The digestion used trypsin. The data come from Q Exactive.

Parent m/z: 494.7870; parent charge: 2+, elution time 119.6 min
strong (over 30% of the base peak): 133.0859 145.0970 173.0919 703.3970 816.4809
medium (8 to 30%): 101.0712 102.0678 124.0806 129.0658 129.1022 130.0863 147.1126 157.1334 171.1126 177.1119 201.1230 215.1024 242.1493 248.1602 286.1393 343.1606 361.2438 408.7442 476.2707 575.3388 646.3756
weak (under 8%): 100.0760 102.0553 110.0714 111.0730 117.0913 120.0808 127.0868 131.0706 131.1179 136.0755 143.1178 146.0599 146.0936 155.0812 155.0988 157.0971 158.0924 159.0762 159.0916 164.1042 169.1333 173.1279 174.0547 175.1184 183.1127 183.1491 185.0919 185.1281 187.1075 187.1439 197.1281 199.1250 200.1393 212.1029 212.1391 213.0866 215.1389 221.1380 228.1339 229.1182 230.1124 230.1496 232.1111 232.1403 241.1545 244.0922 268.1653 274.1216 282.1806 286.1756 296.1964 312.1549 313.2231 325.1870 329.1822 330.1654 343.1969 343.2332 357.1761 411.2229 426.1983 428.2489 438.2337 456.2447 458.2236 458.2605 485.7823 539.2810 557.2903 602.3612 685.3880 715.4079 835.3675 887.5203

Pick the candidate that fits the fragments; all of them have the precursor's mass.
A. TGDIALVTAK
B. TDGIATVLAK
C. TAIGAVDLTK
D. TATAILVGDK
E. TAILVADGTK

C, that is, TAIGAVDLTK.

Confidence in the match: 99%
Peaks accounted for:
internal GA-CO: 101.0712
internal GA: 129.0658
y1-H2O: 129.1022
y1-NH3: 130.0863
internal IG-CO: 143.1178
a2: 145.0970
y1: 147.1126
b2-H2O: 155.0812
internal AI-CO: 157.1334
internal IG: 171.1126
b2: 173.0919
internal AI: 185.1281
internal VD-CO: 187.1075
internal LT-CO: 187.1439
internal LT-H2O: 197.1281
internal DL-CO: 201.1230
internal VD: 215.1024
internal LT: 215.1389
internal GAV: 228.1339
internal DL: 229.1182
y2-H2O: 230.1496
internal AIG: 242.1493
y2: 248.1602
b3-H2O: 268.1653
internal AVD: 286.1393
b3: 286.1756
internal DLT-H2O: 312.1549
b4-H2O: 325.1870
internal DLT: 330.1654
internal GAVD: 343.1606
b4: 343.1969
y3-H2O: 343.2332
y3: 361.2438
y8++: 408.7442
y4-H2O: 458.2605
y4: 476.2707
precursor-H2O++: 485.7823
y5: 575.3388
y6: 646.3756
y7-H2O: 685.3880
y7: 703.3970
y8: 816.4809
y9: 887.5203